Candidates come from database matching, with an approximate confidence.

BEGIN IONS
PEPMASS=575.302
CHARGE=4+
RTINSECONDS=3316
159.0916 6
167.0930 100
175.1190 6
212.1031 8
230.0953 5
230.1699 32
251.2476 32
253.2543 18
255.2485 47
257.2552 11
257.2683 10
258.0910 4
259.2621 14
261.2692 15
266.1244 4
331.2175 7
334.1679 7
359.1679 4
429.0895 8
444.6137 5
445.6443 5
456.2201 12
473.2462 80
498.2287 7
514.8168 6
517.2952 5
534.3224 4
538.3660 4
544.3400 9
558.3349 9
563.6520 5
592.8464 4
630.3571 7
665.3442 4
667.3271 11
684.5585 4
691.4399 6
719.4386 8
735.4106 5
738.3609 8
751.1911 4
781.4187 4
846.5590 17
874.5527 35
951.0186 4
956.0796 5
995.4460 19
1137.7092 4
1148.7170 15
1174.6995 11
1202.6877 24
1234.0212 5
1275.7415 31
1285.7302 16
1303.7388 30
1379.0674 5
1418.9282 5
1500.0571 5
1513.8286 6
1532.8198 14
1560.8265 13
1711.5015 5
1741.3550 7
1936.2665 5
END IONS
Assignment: [TMT6plex]-TWK[TMT6plex]PGSSTPC[Carbamidomethyl]AH[Carbamidomethyl]PNSR
Reliability: 0.90
Lower-ranked matches: none
Calculated monoisotopic mass: 2297.1741 Da | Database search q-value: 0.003 | Source protein: phosphoenolpyruvate carboxykinase (GTP) (A0A3Q2FEZ2) | Location: 398-413 | Neutral mass: 2297.179 Da | Residues the ladder does not order: P4-G5, P9-C10, P13-S15
Peak labels:
159.0916: immonium W
175.1190: y1+
230.1699: intact tag
331.2175: b1+
334.1679: y5++
359.1679: y3-NH3+
456.2201: y4-NH3+
473.2462: y4+
498.2287: y8++
514.8168: b5++
517.2952: b2+
558.3349: b6++
592.8464: b7-H2O++
667.3271: y5+
738.3609: y6+
846.5590: a3+
874.5527: b3+
995.4460: y8+
1174.6995: a7+
1202.6877: b7+
1275.7415: a8+
1285.7302: b8-H2O+
1303.7388: b8+
1532.8198: a10+
1560.8265: b10+

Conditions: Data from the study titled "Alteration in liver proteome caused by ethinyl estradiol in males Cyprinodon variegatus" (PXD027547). Organism: Cyprinodon variegatus. Liver proteins extracted in urea/thiourea/CHAPS by sonication, acetone precipitated, trypsin digested, TMT10-plex labelled, pooled, high-pH reversed-phase fractionated into 8 fractions; nanoLC (EASY-nLC) ESI-MS/MS on LTQ Orbitrap Elite. Sample details: run type: fraction series; material: liver; sex: male; TMT mix: 5 ethinyl estradiol 100 ng/L pools and 5 solvent control (DMSO) pools; time: 7 days exposure. The proteins had been digested by trypsin. Measured on LTQ Orbitrap Elite.